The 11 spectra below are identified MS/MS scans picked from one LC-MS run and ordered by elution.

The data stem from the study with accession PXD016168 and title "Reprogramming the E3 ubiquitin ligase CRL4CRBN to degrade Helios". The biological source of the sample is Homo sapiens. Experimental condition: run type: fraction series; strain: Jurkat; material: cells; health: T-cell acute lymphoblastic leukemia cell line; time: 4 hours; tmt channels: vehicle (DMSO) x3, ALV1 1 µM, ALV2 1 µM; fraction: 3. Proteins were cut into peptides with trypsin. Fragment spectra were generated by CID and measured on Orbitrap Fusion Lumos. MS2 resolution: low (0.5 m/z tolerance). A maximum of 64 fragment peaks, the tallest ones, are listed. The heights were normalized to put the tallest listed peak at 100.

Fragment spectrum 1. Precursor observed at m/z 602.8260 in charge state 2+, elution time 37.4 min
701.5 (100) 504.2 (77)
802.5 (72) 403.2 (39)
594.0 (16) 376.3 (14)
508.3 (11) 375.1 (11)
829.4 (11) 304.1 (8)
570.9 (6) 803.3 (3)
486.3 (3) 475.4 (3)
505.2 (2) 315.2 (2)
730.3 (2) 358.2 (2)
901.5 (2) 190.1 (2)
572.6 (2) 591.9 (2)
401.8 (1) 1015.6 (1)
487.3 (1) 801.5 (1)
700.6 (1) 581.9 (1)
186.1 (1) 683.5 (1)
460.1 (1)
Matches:
* (+42.01)-M(+15.99)NVTPEVK(+229.16) - near certain, 99%
Modified residues: acetylation on the N-terminus, oxidation on M1 and a TMT 6/10/11-plex tag on K8
Monoisotopic mass: 1203.6372 Da
Mass error: +0.2 ppm
Source protein: G patch domain-containing protein 4 (GPATCH4, Q5T3I0)
Measured neutral mass: 1203.637 Da
Order not shown by the fragments: P5-E6
Identified fragments: 701.5 y4 | 504.2 b4 | 802.5 y5 | 403.2 b3 | 594.0 parent-H2O++ | 376.3 y1 | 508.3 y7++ | 375.1 a3 | 829.4 b7 | 304.1 b2 | 803.3 y5 M+1 | 486.3 b4-H2O | 475.4 y2 | 505.2 b4 M+1 | 730.3 b6 | 190.1 b1 | 683.5 y4-H2O

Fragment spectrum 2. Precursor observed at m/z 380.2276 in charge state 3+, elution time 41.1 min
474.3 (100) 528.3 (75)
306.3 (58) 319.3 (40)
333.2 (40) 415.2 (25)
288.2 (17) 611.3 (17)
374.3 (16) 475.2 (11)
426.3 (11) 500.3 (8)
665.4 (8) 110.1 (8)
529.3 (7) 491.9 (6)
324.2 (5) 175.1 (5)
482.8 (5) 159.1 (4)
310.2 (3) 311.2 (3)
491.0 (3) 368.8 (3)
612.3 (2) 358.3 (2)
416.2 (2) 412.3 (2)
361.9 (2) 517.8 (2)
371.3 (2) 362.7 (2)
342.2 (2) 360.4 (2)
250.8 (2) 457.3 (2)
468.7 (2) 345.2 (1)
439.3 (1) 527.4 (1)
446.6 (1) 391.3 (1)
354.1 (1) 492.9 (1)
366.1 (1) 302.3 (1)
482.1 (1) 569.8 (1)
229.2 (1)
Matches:
* (+229.16)-QGLHWLR - near certain, 99%
Modified residues: a TMT 6/10/11-plex tag on the N-terminus
Monoisotopic mass: 1137.6610 Da
Mass error: -0.0 ppm
Measured neutral mass: 1137.661 Da
Order not shown by the fragments: none
Identified fragments: 474.3 y3 | 528.3 b3 | 306.3 y4++ | 333.2 b4++ | 415.2 b2 | 288.2 y2 | 611.3 y4 | 374.3 parent-H2O+++ | 475.2 y3 M+1 | 426.3 b5++ | 500.3 a3 | 665.4 b4 | 110.1 H immonium | 529.3 b3 M+1 | 324.2 b4-H2O++ | 175.1 y1 | 482.8 b6++ | 159.1 W immonium | 612.3 y4 M+1 | 358.3 b1 | 416.2 b2 M+1

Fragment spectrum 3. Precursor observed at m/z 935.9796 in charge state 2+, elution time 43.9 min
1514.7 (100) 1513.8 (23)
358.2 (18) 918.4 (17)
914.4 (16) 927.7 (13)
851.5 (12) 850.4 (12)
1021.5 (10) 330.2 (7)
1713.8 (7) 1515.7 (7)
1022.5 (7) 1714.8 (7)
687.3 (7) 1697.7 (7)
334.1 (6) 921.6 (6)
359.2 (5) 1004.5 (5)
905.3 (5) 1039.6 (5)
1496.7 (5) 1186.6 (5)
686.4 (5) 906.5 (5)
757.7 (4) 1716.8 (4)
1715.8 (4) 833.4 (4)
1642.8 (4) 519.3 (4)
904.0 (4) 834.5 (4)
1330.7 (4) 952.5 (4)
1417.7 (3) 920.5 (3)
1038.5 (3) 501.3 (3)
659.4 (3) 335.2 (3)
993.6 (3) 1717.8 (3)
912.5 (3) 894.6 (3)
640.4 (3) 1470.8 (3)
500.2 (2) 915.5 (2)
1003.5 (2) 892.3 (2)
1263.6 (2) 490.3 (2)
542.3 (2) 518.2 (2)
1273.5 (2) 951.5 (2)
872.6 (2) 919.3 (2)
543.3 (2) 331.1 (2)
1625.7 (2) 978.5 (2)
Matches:
* (+229.16)-QPSGSFSTPGSATYVR - very likely, 90%
Modified residues: a TMT 6/10/11-plex tag on the N-terminus
Monoisotopic mass: 1869.9424 Da
Mass error: +1.2 ppm
Source protein: Signal-induced proliferation-associated 1-like protein 3 (SIPA1L3, O60292)
Measured neutral mass: 1869.945 Da
Order not shown by the fragments: P2-S3, G4-S5, P9-R16
Identified fragments: 1513.8 y15 | 358.2 b1 | 927.7 parent-NH3++ | 850.4 y8 | 1021.5 b8 | 330.2 a1 | 1022.5 b8 M+1 | 359.2 b1 M+1 | 1004.5 b8-NH3 | 1496.7 y15-NH3 | 686.4 b5 | 1417.7 b13-NH3 | 920.5 b7 | 1038.5 y10 | 993.6 a8 | 1003.5 b8-H2O | 542.3 b3 | 951.5 y9

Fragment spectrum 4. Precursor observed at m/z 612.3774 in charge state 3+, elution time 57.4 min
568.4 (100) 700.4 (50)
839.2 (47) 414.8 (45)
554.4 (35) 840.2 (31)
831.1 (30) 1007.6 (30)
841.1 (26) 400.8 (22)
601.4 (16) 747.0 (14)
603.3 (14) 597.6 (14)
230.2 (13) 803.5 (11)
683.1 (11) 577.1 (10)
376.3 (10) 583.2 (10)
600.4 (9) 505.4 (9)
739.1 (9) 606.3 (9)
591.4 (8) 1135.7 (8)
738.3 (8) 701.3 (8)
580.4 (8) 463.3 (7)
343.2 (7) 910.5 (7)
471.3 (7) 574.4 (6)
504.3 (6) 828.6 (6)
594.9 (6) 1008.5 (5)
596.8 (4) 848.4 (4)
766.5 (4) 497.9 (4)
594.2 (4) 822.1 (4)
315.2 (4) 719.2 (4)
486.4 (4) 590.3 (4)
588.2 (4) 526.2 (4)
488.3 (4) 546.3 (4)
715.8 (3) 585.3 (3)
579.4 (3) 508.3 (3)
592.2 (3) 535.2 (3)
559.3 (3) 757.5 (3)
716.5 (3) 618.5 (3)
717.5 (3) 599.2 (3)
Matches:
* (+229.16)-IQK(+229.16)PPLPPTTER - near certain, 99%
Modified residues: a TMT 6/10/11-plex tag on the N-terminus and a TMT 6/10/11-plex tag on K3
Monoisotopic mass: 1834.1082 Da
Mass error: +1.2 ppm
Source protein: Lymphocyte cytosolic protein 2 (LCP2, Q13094)
Measured neutral mass: 1834.110 Da
Order not shown by the fragments: P5-L6, P8-T10
Identified fragments: 568.4 b6++ | 700.4 y6 | 414.8 b3++ | 831.1 b11++ | 1007.6 y9 | 747.0 y11++ | 603.3 y5 | 683.1 y10++ | 1135.7 b6 | 701.3 y6 M+1 | 343.2 b1 | 910.5 y8 | 471.3 b2 | 504.3 y9++ | 828.6 b3 | 1008.5 y9 M+1 | 766.5 b10++ | 315.2 a1 | 488.3 y4-H2O | 585.3 y5-H2O

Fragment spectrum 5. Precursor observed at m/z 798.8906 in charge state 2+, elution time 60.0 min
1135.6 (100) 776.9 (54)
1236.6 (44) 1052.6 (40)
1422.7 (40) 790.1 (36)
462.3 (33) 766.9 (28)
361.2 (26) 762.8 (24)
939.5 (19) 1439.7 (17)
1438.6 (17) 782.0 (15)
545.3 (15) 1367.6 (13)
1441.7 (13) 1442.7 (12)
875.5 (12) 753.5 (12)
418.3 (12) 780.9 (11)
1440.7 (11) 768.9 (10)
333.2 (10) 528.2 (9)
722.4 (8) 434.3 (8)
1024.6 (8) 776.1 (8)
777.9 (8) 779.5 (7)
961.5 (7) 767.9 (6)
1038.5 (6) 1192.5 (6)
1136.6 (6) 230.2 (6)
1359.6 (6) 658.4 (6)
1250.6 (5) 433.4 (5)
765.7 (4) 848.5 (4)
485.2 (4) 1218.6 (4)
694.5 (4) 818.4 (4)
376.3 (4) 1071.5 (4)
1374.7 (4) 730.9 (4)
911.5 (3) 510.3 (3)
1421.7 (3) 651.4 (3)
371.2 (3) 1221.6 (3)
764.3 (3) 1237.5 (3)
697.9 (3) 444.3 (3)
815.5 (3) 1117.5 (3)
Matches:
* (+229.16)-MTPYGC(+57.02)LPTGDR - near certain, 99%
Modified residues: a TMT 6/10/11-plex tag on the N-terminus and carbamidomethylation on C6
Monoisotopic mass: 1595.7639 Da
Mass error: +1.7 ppm
Source protein: Phosphatidylinositol 4,5-bisphosphate 3-kinase catalytic subunit delta isoform (PIK3CD, O00329)
Measured neutral mass: 1595.767 Da
Order not shown by the fragments: P8-T9, G10-D11
Identified fragments: 1135.6 y10 | 1236.6 y11 | 1052.6 b7 | 1422.7 b11 | 790.1 parent-H2O++ | 462.3 b2 | 361.2 b1 | 939.5 b6 | 545.3 y5 | 875.5 y8 | 333.2 a1 | 528.2 y5-NH3 | 722.4 b4 | 434.3 a2 | 1024.6 a7 | 779.5 b5 | 1038.5 y9 | 1136.6 y10 M+1 | 658.4 y6 | 1250.6 b9 | 1218.6 y11-H2O | 694.5 a4 | 818.4 y7 | 911.5 a6 | 1237.5 y11 M+1 | 444.3 b2-H2O | 1117.5 y10-H2O

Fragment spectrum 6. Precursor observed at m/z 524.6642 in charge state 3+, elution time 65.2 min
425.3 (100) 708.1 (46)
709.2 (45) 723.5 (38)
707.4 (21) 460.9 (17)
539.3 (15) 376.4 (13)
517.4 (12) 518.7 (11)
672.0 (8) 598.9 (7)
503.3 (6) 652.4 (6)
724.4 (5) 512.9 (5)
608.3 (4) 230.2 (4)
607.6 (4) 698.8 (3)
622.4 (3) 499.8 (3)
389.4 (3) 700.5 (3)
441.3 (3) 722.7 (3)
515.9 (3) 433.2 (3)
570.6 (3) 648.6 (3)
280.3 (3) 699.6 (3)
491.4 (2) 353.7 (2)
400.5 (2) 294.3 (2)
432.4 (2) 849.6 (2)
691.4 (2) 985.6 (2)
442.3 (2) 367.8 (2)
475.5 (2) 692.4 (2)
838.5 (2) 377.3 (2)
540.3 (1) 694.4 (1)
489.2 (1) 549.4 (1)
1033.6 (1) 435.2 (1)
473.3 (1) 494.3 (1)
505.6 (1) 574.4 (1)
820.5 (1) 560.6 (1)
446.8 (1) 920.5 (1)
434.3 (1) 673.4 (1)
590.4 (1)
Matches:
* (+229.16)-K(+229.16)FDAIYK(+229.16) - near certain, 99%
Modified residues: a TMT 6/10/11-plex tag on the N-terminus, a TMT 6/10/11-plex tag on K1 and a TMT 6/10/11-plex tag on K7
Monoisotopic mass: 1570.9691 Da
Mass error: +1.0 ppm
Source protein: Nucleolar MIF4G domain-containing protein 1 (NOM1, Q5C9Z4)
Measured neutral mass: 1570.971 Da
Order not shown by the fragments: K1-D3
Identified fragments: 425.3 b3++ | 723.5 y4 | 460.9 b4++ | 539.3 y2 | 376.4 y1 | 517.4 b5++ | 518.7 parent-H2O+++ | 598.9 b6++ | 652.4 y3 | 724.4 y4 M+1 | 377.3 y1 M+1 | 540.3 y2 M+1

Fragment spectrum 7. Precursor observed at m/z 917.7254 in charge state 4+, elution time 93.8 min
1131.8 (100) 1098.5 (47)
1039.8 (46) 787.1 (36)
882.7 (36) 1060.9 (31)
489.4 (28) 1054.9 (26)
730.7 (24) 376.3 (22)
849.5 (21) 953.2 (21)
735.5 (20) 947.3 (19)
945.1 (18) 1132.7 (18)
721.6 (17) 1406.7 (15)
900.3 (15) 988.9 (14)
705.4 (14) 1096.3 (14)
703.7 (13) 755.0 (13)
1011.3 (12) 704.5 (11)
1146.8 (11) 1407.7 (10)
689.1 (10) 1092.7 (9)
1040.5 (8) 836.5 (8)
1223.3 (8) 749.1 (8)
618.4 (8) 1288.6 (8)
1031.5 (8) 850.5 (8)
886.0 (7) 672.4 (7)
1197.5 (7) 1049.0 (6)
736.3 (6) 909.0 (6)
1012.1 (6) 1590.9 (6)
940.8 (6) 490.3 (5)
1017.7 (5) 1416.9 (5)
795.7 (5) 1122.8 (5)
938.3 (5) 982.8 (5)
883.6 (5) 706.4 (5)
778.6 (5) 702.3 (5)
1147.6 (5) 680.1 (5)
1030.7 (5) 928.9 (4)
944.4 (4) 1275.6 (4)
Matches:
* (+229.16)-DQYVNPNSQTTLGQEK(+229.16)PSEQEMSEIK(+229.16) - near certain, 99%
Modified residues: a TMT 6/10/11-plex tag on the N-terminus, a TMT 6/10/11-plex tag on K16 and a TMT 6/10/11-plex tag on K26
Monoisotopic mass: 3666.8656 Da
Mass error: +1.9 ppm
Source protein: Brefeldin A-inhibited guanine nucleotide-exchange protein 1 (ARFGEF1, Q9Y6D6)
Measured neutral mass: 3666.872 Da
Order not shown by the fragments: D1-V4, P6-S8, P17-E19, Q20-E21
Identified fragments: 1131.8 b16++ | 1039.8 y14++ | 882.7 y11++ | 489.4 y2 | 376.3 y1 | 849.5 b5 | 953.2 b15++ | 735.5 b4 | 947.3 y12++ | 1406.7 y10 | 705.4 y4 | 1096.3 y15++ | 1011.3 y13++ | 1146.8 y16++ | 1407.7 y10 M+1 | 689.1 b10++ | 836.5 y5 | 618.4 y3 | 1288.6 b19++ | 850.5 b5 M+1 | 736.3 b4 M+1 | 1590.9 b12 | 940.8 y21+++ | 490.3 y2 M+1 | 1416.9 b21++ | 706.4 y4 M+1 | 1147.6 b8 | 1030.7 y14-H2O++ | 1275.6 b9

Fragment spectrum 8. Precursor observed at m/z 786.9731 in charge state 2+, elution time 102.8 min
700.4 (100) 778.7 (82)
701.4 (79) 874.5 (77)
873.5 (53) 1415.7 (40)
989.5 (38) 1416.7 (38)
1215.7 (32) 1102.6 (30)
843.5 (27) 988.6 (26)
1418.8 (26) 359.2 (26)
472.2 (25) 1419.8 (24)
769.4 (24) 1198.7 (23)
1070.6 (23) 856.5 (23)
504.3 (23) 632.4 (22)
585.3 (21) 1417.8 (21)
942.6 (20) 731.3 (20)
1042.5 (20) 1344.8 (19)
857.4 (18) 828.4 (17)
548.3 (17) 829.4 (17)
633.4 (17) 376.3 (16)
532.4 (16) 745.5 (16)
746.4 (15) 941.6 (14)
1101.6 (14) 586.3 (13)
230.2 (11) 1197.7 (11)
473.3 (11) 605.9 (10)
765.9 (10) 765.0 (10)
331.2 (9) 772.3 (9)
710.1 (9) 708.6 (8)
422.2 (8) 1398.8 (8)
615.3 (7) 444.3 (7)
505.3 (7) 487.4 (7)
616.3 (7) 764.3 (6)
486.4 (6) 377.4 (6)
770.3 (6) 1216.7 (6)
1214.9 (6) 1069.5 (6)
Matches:
* (+229.16)-ELLDQLQQK(+229.16) - near certain, 99%
Modified residues: a TMT 6/10/11-plex tag on the N-terminus and a TMT 6/10/11-plex tag on K9
Monoisotopic mass: 1571.9289 Da
Mass error: +1.8 ppm
Source protein: Dimethyladenosine transferase 2, mitochondrial (TFB2M, Q9H5Q4)
Measured neutral mass: 1571.932 Da
Order not shown by the fragments: none
Identified fragments: 700.4 b4 | 873.5 y5 | 988.6 y6 | 359.2 b1 | 472.2 b2 | 856.5 y5-NH3 | 504.3 y2 | 632.4 y3 | 585.3 b3 | 828.4 b5 | 376.3 y1 | 745.5 y4 | 941.6 b6 | 1101.6 y7 | 1197.7 b8 | 473.3 b2 M+1 | 331.2 a1 | 615.3 y3-NH3 | 444.3 a2 | 505.3 y2 M+1 | 487.4 y2-NH3 | 486.4 y2-H2O | 1214.9 y8 | 1069.5 b7

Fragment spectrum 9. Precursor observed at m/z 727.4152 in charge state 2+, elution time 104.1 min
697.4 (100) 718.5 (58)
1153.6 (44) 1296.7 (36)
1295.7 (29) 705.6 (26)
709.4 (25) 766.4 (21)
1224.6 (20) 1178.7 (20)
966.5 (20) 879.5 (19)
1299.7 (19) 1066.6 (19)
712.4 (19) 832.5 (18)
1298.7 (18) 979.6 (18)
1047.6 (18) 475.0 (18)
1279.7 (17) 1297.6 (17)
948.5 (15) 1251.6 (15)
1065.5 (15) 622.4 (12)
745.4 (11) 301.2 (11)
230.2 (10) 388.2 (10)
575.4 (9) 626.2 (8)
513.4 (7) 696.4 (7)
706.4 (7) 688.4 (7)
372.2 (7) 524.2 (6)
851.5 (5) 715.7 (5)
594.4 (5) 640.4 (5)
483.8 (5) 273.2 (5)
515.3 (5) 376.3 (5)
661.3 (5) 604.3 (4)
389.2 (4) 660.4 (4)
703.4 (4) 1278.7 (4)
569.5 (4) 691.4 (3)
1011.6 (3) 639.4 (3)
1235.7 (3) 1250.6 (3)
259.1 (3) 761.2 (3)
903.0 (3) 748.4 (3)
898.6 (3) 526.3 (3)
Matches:
* (+229.16)-ASSFSGISVLTR - near certain, 99%
Modified residues: a TMT 6/10/11-plex tag on the N-terminus
Monoisotopic mass: 1452.8139 Da
Mass error: +1.3 ppm
Source protein: R3H domain-containing protein 1 (R3HDM1, Q15032)
Measured neutral mass: 1452.816 Da
Order not shown by the fragments: none
Identified fragments: 718.5 parent-H2O++ | 1153.6 y11 | 709.4 b5 | 766.4 b6 | 1178.7 b10 | 966.5 b8 | 879.5 b7 | 1066.6 y10 | 832.5 y8 | 979.6 y9 | 1047.6 b9-H2O | 1279.7 b11 | 948.5 b8-H2O | 1065.5 b9 | 622.4 b4 | 745.4 y7 | 301.2 b1 | 388.2 b2 | 575.4 y5 | 688.4 y6 | 372.2 y3-NH3 | 851.5 a7 | 594.4 a4 | 273.2 a1 | 604.3 b4-H2O | 389.2 y3 | 691.4 b5-H2O | 259.1 y2-NH3 | 748.4 b6-H2O

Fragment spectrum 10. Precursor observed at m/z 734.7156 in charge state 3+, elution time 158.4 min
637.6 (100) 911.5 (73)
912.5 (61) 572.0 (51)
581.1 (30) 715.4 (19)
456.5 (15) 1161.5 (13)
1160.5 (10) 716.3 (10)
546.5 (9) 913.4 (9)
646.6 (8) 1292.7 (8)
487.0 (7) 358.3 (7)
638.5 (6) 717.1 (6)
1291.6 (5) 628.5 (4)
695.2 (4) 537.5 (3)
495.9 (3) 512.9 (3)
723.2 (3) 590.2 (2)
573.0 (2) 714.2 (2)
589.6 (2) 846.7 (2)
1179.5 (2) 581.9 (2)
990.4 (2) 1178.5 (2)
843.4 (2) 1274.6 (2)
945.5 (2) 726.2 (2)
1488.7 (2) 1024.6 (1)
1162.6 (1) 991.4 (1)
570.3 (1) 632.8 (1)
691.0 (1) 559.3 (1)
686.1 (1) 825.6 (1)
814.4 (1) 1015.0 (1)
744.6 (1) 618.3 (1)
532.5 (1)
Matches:
* (+229.16)-YAEYSFTSLPVPESNLR - very likely, 90%
Modified residues: a TMT 6/10/11-plex tag on the N-terminus
Monoisotopic mass: 2201.1207 Da
Mass error: +1.9 ppm
Source protein: Telomere-associated protein RIF1 (RIF1, Q5UIP0)
Measured neutral mass: 2201.125 Da
Order not shown by the fragments: Y1-F6, P12-R17
Identified fragments: 637.6 b9-H2O++ | 911.5 y8 | 581.1 b8-H2O++ | 715.4 y6 | 456.5 y8++ | 1160.5 b8-H2O | 716.3 y6 M+1 | 546.5 b7++ | 646.6 b9++ | 358.3 y6++ | 1291.6 b9 | 695.2 b10++ | 495.9 b6++ | 512.9 y9++ | 1178.5 b8 | 1024.6 y9

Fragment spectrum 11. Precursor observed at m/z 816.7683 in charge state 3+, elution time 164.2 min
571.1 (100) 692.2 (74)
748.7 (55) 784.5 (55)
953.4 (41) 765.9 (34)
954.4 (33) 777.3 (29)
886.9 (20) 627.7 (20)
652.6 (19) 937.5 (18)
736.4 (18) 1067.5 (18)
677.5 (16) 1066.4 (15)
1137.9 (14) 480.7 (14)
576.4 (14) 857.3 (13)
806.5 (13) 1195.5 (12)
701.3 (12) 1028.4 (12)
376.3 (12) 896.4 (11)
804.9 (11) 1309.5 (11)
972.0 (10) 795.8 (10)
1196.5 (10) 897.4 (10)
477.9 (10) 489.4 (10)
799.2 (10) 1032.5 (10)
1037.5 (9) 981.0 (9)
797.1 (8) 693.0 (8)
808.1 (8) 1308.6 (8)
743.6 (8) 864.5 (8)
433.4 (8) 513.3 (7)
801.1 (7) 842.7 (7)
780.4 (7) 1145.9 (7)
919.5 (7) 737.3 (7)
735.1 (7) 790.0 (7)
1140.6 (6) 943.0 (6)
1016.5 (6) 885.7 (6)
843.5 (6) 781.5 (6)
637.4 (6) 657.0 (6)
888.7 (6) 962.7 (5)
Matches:
* (+229.16)-RDNLLIADIELGC(+57.02)GNFGSVR - near certain, 99%
Modified residues: a TMT 6/10/11-plex tag on the N-terminus and carbamidomethylation on C13
Monoisotopic mass: 2447.2794 Da
Mass error: +1.5 ppm
Source protein: Tyrosine-protein kinase ZAP-70 (ZAP70, P43403)
Measured neutral mass: 2447.283 Da
Order not shown by the fragments: D2-L5, G17-V19
Identified fragments: 571.1 b8++ | 692.2 b10++ | 748.7 b11++ | 953.4 y9 | 777.3 b12++ | 627.7 b9++ | 937.5 b6-NH3 | 736.4 y7 | 1066.4 y10 | 1137.9 b19++ | 857.3 b13++ | 1195.5 y11 | 896.4 y8 | 804.9 y15++ | 1196.5 y11 M+1 | 477.9 b6++ | 1032.5 y19++ | 1308.6 y12 | 513.3 b7++ | 737.3 y7 M+1 | 1140.6 b8 | 943.0 b15++ | 1016.5 b16++ | 885.7 b14++